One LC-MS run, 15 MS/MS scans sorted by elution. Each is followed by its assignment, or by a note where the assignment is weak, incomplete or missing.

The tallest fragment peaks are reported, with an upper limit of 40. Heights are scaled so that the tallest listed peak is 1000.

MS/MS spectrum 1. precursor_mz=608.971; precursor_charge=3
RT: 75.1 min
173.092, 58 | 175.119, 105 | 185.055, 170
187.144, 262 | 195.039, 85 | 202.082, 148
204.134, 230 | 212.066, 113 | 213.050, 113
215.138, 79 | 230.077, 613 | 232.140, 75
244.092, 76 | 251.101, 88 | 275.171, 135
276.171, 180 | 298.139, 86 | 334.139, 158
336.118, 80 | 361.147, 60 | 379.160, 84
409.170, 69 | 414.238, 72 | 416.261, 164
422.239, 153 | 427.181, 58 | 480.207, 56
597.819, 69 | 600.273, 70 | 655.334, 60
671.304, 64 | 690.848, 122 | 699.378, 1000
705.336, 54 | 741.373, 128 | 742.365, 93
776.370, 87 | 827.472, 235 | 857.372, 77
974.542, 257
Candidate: DNLTADGYFKPADQLR via the M+1 peak
Assignment confidence: 0.99
Formula: C80H122N22O27; Bond coverage: 10 of 15; Protein's organism: Cupriavidus metallidurans; Observed mass: 1823.891 Da (M+1 peak)
Fragment annotation:
y6 699.378
b2 230.077
int LT-CO 187.144
y8 974.542
y7 827.472
int FK 276.171
y3 416.261
a2 202.082
y13²⁺ 741.373
y12²⁺ 690.848
b2-H2O 212.066
b2-NH3 213.050
y1 175.119
int DGY 336.118
int LT 215.138
int DQ 244.092
y7²⁺ 414.238
y10²⁺ 597.819
y11²⁺ 655.334
b4-NH3 427.181
int TA 173.092

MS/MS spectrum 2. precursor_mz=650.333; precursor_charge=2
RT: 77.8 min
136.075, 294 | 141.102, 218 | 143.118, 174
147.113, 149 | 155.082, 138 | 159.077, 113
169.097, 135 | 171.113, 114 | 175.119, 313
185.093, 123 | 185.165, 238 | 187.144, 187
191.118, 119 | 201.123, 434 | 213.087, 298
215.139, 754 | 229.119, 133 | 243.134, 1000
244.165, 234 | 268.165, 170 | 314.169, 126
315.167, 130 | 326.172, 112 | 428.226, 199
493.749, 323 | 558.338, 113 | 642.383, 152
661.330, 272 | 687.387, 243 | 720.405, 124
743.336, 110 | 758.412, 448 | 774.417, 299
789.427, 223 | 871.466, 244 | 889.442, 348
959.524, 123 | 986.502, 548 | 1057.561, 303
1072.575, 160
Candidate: LEAPDLSQW(ox)PK
Assignment confidence: 0.70
Other contenders: something unlisted (confidence 0.30)
Observed mass: 1298.651 Da
Fragment annotation:
b2 243.134
a2 215.139
y8 986.502
int LS 201.123
y7 889.442
y8²⁺ 493.749
y6 774.417
int PD 213.087
y5 661.330
y2 244.165
int AP-CO 141.102
y3-H2O 428.226
y1 147.113
int AP 169.097
int DL 229.119
b3 314.169
int PD-CO 185.093
int PDL 326.172
int PDLSQW(ox) 743.336

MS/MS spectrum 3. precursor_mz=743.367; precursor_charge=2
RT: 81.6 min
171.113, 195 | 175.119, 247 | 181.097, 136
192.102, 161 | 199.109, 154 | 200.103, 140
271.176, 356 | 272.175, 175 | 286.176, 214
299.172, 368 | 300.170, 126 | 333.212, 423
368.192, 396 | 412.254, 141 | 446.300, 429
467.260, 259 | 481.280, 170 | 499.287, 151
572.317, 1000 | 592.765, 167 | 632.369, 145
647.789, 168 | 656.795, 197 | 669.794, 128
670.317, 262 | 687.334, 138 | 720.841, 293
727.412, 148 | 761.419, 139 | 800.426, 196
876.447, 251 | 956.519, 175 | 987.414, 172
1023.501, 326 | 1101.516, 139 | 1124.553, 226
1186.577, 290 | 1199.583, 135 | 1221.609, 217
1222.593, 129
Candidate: LWDDGVIDPAQTR
Assignment confidence: 0.80
Other contenders: something unlisted (confidence 0.20)
Observed mass: 1484.719 Da
Fragment annotation:
y5 572.317
y11 1186.577
y6-NH3 670.317
y1 175.119
y7 800.426
a2 272.175
y9 956.519
y6 687.334
b2 300.170

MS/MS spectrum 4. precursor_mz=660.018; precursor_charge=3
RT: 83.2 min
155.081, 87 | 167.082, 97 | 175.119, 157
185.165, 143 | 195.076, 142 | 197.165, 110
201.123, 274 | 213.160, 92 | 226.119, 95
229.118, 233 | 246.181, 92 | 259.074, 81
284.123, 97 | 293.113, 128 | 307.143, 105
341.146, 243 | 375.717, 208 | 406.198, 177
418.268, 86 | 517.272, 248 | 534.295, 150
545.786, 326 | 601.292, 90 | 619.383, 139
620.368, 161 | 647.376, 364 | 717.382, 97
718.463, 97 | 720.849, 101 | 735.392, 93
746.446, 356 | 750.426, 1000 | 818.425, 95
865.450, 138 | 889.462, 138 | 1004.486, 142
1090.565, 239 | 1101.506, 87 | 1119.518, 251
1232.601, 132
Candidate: KIEYIVLDDAT(-h2o)DTTTAVK
Assignment confidence: 0.75
Other contenders: KIEYIVLDDATD(-h2o)TTTAVK (confidence 0.10); something unlisted (confidence 0.15)
Protein's organism: Cupriavidus metallidurans; Observed mass: 1977.032 Da
Fragment annotation, taking the likeliest candidate:
b5 647.376
b6 746.446
y4-NH3²⁺ 201.123
y11 1119.518
b4-NH3 517.272
int IEY 406.198
y6 620.368
b4 534.295
y10 1004.486
a5 619.383
y9 889.462
y12 1232.601
y7-H2O 717.382
y8 818.425
y7 735.392
y2 246.181
y11-H2O 1101.506
y4 418.268

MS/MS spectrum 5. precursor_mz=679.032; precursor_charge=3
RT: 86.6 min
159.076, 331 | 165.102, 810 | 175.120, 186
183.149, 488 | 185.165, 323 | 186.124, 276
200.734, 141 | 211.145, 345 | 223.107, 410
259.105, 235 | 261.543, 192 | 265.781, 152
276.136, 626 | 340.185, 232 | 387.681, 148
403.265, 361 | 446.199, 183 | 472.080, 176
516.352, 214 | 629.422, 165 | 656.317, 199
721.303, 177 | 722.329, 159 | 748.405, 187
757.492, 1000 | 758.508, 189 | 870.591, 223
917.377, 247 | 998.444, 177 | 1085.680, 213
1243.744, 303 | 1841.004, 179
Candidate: FQADTGTAGTTNLGALLK(cam)AK
Assignment confidence: 0.30
Other contenders: FQADTGTAGTTNLGALLKAK(cam) (confidence 0.05); something unlisted (confidence 0.65)
Observed mass: 2034.074 Da
Fragment annotation, taking the likeliest candidate:
y7 757.492
b2 276.136
y3 403.265
y12 1243.744
b2-NH3 259.105
y8 870.591
y4 516.352
y10 1085.680
b7 721.303

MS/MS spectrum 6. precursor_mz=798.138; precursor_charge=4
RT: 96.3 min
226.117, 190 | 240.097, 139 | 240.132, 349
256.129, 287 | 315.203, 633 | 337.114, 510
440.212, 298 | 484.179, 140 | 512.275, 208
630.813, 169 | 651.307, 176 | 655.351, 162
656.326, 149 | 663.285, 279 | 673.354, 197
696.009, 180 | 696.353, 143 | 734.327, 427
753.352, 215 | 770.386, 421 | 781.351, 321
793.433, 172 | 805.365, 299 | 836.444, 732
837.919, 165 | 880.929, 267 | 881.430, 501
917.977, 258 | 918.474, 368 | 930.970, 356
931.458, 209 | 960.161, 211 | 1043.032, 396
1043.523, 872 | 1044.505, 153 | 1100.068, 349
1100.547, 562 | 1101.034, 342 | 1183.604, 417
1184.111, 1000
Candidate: RLDVYSQQTRPLVDYYSNWAAN(deam)GDASAK
Assignment confidence: 0.40
Other contenders: something unlisted (confidence 0.60)
Observed mass: 3188.523 Da
Fragment annotation:
b14²⁺ 836.444
b22³⁺ 881.430
y8 734.327
b17²⁺ 1043.032
b15²⁺ 13C 918.474
y9 805.365
y7 663.285
b15²⁺ 917.977

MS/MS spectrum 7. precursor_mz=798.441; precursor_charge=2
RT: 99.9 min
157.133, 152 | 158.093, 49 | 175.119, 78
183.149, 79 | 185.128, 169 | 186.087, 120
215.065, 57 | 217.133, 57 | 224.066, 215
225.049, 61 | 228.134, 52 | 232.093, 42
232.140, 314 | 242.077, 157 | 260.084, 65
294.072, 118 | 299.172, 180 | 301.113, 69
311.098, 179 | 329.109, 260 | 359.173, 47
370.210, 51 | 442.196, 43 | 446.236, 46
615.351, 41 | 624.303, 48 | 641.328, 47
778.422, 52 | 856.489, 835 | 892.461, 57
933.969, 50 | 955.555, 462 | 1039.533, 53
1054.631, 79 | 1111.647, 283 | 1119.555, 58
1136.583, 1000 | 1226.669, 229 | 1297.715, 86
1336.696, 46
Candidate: ALNADGVVPTLVVDGR
Assignment confidence: 0.99
Formula: C69H118N20O23; Bond coverage: 10 of 15; Protein's organism: Cupriavidus metallidurans; Observed mass: 1594.867 Da
Fragment annotation:
y8 856.489
y9 955.555
y2 232.140
y11 1111.647
y12 1226.669
b3 299.172
b2 185.128
a2 157.133
int NA 186.087
y13 1297.715
y10 1054.631
y1 175.119
int NAD 301.113
int LN 228.134
b4 370.210
y1-NH3 158.093
b7-NH3 624.303
b7 641.328
y4 446.236

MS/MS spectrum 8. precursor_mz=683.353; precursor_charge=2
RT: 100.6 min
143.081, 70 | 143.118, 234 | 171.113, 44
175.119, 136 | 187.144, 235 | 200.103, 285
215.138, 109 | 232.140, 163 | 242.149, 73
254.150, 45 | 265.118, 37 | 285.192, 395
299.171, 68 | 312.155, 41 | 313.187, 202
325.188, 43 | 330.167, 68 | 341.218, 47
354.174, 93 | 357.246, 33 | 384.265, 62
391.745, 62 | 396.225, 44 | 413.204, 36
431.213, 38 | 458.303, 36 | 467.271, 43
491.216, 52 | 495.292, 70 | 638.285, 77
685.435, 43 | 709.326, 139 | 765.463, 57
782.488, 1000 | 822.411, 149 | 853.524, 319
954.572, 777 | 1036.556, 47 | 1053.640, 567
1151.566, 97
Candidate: TIDTLLAFGSN(deam)GR
Assignment confidence: 0.95
Formula: C59H96N16O21; Bond coverage: 9 of 12; Protein's organism: Cupriavidus metallidurans; Observed mass: 1364.691 Da
Fragment annotation:
a2 187.144
y2 232.140
y8 822.411
y7 709.326
y1 175.119
b2 215.138
y11 1151.566
y6 638.285
b3 330.167
y5 491.216
y10 1036.556
b3-H2O 312.155
b4 431.213
b4-H2O 413.204

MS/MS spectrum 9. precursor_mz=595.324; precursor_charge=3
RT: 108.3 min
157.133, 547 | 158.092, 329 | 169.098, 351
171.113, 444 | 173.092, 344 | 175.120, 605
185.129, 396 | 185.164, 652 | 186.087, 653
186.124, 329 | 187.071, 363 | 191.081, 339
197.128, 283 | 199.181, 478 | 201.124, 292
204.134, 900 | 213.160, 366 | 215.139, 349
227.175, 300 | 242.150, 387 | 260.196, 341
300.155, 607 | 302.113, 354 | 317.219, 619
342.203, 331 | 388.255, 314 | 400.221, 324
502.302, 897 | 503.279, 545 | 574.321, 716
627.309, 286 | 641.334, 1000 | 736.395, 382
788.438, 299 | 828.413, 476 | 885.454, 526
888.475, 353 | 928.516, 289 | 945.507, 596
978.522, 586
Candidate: LAGGQEALLEQVAGGELK via the M+1 peak
Assignment confidence: 0.80
Other contenders: something unlisted (confidence 0.20)
Observed mass: 1782.950 Da (M+1 peak)
Fragment annotation:
y6 574.321
a2 157.133
y5 503.279
b2 185.129
b3 242.150
y2 260.196
b7 627.309

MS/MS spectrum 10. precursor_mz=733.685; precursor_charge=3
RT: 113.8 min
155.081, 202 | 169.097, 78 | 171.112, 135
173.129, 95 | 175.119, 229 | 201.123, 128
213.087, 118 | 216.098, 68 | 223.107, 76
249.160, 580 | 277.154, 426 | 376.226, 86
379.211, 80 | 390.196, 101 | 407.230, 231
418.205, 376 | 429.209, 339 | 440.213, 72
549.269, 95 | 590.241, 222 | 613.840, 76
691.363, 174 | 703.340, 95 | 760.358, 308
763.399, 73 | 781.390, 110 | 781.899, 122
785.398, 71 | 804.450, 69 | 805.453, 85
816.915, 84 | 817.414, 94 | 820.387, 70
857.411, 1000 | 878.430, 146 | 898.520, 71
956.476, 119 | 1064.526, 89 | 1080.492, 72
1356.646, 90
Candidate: LDYC(cam)VVGEPTSVDTLGDMVK via the M+1 peak
Assignment confidence: 0.60
Other contenders: something unlisted (confidence 0.40)
Observed mass: 2198.033 Da (M+1 peak)
Fragment annotation:
y8 878.430
a2 201.123
y5 549.269
y10 1064.526
y7 763.399

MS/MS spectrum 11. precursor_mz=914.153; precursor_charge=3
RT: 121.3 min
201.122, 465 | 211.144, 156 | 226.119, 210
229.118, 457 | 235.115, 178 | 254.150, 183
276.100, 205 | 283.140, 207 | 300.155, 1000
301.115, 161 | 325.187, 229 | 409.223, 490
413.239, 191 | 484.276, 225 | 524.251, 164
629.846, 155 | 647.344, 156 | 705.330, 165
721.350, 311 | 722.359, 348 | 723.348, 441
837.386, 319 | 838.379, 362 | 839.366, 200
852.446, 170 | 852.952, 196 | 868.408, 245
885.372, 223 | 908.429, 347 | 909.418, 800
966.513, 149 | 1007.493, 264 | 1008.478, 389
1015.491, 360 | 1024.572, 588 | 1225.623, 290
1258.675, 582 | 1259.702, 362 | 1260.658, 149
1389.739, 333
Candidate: EVGPQGSGVIISQVMPHPGN(deam)ATLPVVR
Assignment confidence: 0.50
Other contenders: something unlisted (confidence 0.50)
Observed mass: 2739.437 Da
Fragment annotation:
y10 1024.572
y12 1258.675
a2 201.122
b2 229.118
y13 1389.739
b25-NH3²⁺ 1225.623
int GPQ 283.140
y16²⁺ 13C 852.952
int VGP 254.150
y16²⁺ 852.446
y12²⁺ 629.846

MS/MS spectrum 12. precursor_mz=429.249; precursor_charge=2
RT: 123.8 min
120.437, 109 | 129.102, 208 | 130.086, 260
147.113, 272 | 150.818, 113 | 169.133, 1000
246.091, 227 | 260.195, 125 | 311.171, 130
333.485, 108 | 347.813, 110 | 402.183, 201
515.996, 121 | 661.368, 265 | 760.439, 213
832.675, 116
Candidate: PVNMGVIK
Assignment confidence: 0.99
Formula: C38H68N10O10S; Bond coverage: 5 of 7; Protein's organism: Cupriavidus metallidurans; Observed mass: 856.483 Da
Fragment annotation:
a2 169.133
y1 147.113
y6 661.368
y1-NH3 130.086
int NM 246.091
y7 760.439
y1-H2O 129.102
int VNMG 402.183
b3 311.171
y2 260.195

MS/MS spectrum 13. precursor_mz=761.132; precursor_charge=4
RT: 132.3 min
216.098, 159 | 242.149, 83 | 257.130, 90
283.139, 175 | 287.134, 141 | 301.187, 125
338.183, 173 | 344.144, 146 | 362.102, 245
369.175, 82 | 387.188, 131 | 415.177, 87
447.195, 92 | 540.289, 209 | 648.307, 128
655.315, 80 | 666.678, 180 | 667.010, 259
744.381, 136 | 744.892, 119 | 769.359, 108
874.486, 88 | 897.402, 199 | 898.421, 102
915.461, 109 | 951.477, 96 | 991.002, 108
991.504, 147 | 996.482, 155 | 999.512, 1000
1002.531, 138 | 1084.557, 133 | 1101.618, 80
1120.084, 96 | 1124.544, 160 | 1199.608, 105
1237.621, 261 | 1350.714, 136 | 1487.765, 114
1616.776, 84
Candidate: GIMN(deam)DIASAGIPANVEHLLQVQNDHLDR
Assignment confidence: 0.90
Formula: C129H209N39O44S; Bond coverage: 13 of 27; Protein's organism: Cupriavidus metallidurans; Observed mass: 3040.499 Da
Fragment annotation:
y17²⁺ 999.512
y10 1237.621
y17³⁺ 13C 667.010
int MN(deam)D 362.102
y4 540.289
y7 897.402
y17³⁺ 666.678
int PAN 283.139
y9 1124.544
int SAG 216.098
y8 996.482
y17-NH3²⁺ 13C 991.504
int N(deam)DI 344.144
int ASAG 287.134
y12²⁺ 744.381
y11 1350.714
y19²⁺ 1084.557
int DIAS 387.188
int PANVEH 648.307
y12 1487.765
y15²⁺ 915.461
y6 769.359
y17-NH3²⁺ 991.002
y20²⁺ 1120.084
int LQ 242.149
y5 655.315

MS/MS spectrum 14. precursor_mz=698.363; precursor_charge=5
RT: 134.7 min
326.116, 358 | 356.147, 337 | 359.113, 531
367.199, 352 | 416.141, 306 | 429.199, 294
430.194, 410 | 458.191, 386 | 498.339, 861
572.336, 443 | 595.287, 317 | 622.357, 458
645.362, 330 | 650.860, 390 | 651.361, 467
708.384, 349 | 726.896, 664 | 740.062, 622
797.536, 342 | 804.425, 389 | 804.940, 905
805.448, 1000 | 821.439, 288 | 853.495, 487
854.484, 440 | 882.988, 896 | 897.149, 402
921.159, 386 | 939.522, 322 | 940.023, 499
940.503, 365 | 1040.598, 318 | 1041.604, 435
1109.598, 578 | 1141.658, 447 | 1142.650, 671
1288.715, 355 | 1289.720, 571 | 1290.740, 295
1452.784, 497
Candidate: unknown
Observed mass: 3486.779 Da

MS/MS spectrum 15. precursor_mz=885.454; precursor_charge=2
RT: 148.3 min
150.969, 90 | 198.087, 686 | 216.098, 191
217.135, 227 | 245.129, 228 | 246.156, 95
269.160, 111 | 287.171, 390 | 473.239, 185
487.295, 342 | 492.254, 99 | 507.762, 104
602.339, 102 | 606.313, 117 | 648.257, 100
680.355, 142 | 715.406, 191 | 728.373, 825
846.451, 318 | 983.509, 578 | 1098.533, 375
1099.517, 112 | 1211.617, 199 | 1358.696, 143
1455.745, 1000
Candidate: ASGVPFLDHMLDQIAR
Assignment confidence: 0.99
Formula: C78H124N22O23S; Bond coverage: 10 of 15; Protein's organism: Cupriavidus metallidurans; Observed mass: 1768.893 Da
Fragment annotation:
y12 1455.745
y12²⁺ 728.373
b3-H2O 198.087
y8 983.509
y9 1098.533
y4 487.295
y7 846.451
int PF 245.129
int PF-CO 217.135
y10 1211.617
b3 216.098
y6 715.406
int PFLD 473.239
y11 1358.696
y10²⁺ 606.313
y8²⁺ 492.254
y2 246.156

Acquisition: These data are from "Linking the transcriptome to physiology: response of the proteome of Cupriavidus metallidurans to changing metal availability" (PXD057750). The sample was sourced from Cupriavidus metallidurans CH34. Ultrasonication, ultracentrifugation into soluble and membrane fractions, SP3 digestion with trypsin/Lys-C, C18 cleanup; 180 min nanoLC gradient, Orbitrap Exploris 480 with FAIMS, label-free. Proteins were subjected to digestion with trypsin. The measurements used Orbitrap Exploris 480 as the mass spectrometer and HCD for fragmentation.